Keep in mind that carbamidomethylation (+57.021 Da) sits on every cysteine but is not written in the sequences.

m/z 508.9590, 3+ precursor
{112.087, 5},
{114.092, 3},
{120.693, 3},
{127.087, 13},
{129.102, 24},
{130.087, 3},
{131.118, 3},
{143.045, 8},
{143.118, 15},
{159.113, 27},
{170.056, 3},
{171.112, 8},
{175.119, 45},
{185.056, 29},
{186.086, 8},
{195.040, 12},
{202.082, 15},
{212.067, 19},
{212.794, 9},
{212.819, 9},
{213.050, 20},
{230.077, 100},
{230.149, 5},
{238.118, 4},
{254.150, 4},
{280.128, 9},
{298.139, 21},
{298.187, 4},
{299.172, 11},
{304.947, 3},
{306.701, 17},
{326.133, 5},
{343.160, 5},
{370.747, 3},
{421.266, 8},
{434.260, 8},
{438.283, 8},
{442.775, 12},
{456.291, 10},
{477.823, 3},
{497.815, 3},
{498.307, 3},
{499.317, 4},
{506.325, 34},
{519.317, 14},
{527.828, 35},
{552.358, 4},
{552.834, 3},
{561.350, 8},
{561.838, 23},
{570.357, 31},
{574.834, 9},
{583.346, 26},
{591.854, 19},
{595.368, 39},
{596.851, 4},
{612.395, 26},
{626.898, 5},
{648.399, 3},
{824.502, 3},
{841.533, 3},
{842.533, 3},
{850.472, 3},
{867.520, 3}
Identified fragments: -
Best candidate: no confident match
Observed mass: 1523.855 Da

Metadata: The sample originates from Dreissena polymorpha. Enzyme used for proteolysis: trypsin. Measured on Q Exactive HF.